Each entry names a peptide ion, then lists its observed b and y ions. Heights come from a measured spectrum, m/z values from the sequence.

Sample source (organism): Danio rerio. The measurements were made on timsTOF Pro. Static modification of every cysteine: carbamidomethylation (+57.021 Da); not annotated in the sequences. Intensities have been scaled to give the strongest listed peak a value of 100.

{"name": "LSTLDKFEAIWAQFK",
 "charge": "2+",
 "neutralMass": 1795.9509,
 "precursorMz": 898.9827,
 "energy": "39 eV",
 "peak_list": [[294.181,46.1,"y_2"],[302.171,9.9,"b_3"],[422.240,51.7,"y_3"],[493.277,34.1,"y_4"],[530.282,58.3,"b_5"],[658.377,50.5,"b_6"],[679.356,53.9,"y_5"],[792.440,27.5,"y_6"],[805.445,9.9,"b_7"],[863.477,47.2,"y_7"],[934.488,23.1,"b_8"],[992.520,100.0,"y_8"],[1005.525,52.7,"b_9"],[1118.609,9.9,"b_10"],[1139.588,12.1,"y_9"],[1267.683,24.2,"y_10"]]}

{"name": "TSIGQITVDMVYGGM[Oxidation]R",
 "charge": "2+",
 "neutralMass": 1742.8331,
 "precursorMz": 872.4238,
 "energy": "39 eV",
 "peak_list": [[302.171,29.9,"b_3"],[359.193,47.1,"b_4"],[436.197,28.7,"y_4"],[487.251,49.4,"b_5"],[599.261,52.9,"y_5"],[600.335,51.7,"b_6"],[698.329,33.3,"y_6"],[800.451,41.4,"b_8"],[829.370,13.8,"y_7"],[915.478,78.2,"b_9"],[944.396,29.9,"y_8"],[1043.465,14.9,"y_9"],[1144.513,46.0,"y_10"],[1145.587,100.0,"b_11"],[1257.597,12.6,"y_11"]]}

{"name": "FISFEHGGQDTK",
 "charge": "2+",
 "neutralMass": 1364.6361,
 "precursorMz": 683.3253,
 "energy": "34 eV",
 "peak_list": [[248.160,37.9,"y_2"],[261.160,27.0,"b_2"],[348.192,31.1,"b_3"],[363.187,25.0,"y_3"],[491.246,13.7,"y_4"],[495.260,23.4,"b_4"],[548.267,24.6,"y_5"],[605.289,100.0,"y_6"],[624.303,9.7,"b_5"],[742.348,84.3,"y_7"],[761.362,16.1,"b_6"],[818.383,16.9,"b_7"],[871.390,27.0,"y_8"],[875.405,22.6,"b_8"],[1003.463,10.5,"b_9"],[1018.459,16.9,"y_9"],[1105.491,44.4,"y_10"],[1118.490,9.7,"b_10"],[1219.538,14.1,"b_11"]]}

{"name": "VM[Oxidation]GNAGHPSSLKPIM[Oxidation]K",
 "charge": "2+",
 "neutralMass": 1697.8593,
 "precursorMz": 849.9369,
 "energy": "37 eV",
 "peak_list": [[294.148,41.6,"y_2"],[407.232,11.8,"y_3"],[418.175,20.0,"b_4"],[489.213,26.9,"b_5"],[504.285,100.0,"y_4"],[546.234,9.8,"b_6"],[632.380,15.5,"y_5"],[683.293,53.5,"b_7"],[745.464,29.8,"y_6"],[780.346,10.6,"b_8"],[832.496,19.2,"y_7"],[867.378,9.8,"b_9"],[954.410,8.6,"b_10"],[1016.581,57.6,"y_9"],[1067.494,8.2,"b_11"],[1153.640,13.9,"y_10"],[1195.589,15.1,"b_12"],[1210.661,4.1,"y_11"],[1281.698,12.7,"y_12"],[1452.763,8.2,"y_14"]]}

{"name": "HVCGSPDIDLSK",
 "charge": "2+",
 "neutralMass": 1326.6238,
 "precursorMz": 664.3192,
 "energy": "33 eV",
 "peak_list": [[234.145,7.6,"y_2"],[237.135,100.0,"b_2"],[347.229,60.2,"y_3"],[397.165,7.6,"b_3"],[454.187,8.5,"b_4"],[462.256,57.6,"y_4"],[541.219,34.7,"b_5"],[575.340,98.3,"y_5"],[638.271,29.7,"b_6"],[690.367,24.6,"y_6"],[753.298,50.0,"b_7"],[787.420,34.7,"y_7"],[866.383,37.3,"b_8"],[874.452,19.5,"y_8"],[931.473,28.0,"y_9"],[981.409,20.3,"b_9"],[1091.504,34.7,"y_10"],[1094.494,39.0,"b_10"],[1181.526,21.2,"b_11"]]}

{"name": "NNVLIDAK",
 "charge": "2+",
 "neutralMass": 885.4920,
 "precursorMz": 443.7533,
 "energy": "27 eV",
 "peak_list": [[218.150,20.0,"y_2"],[229.093,56.7,"b_2"],[328.162,13.9,"b_3"],[333.177,37.2,"y_3"],[441.246,6.7,"b_4"],[446.261,100.0,"y_4"],[554.330,26.1,"b_5"],[559.345,71.1,"y_5"],[658.413,20.0,"y_6"],[772.456,12.8,"y_7"]]}

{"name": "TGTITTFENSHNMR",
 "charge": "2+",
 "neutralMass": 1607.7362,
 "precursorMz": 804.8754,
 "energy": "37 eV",
 "peak_list": [[260.124,31.2,"b_3"],[306.159,7.2,"y_2"],[373.208,44.2,"b_4"],[420.202,18.8,"y_3"],[474.256,8.0,"b_5"],[557.261,41.3,"y_4"],[575.304,29.7,"b_6"],[644.293,50.0,"y_5"],[722.372,26.8,"b_7"],[758.336,100.0,"y_6"],[851.415,35.5,"b_8"],[887.379,58.0,"y_7"],[965.457,13.8,"b_9"],[1034.447,31.9,"y_8"],[1052.490,8.0,"b_10"],[1135.495,36.2,"y_9"],[1236.543,34.8,"y_10"],[1303.591,16.7,"b_12"],[1349.627,6.5,"y_11"],[1507.696,6.5,"y_13"]]}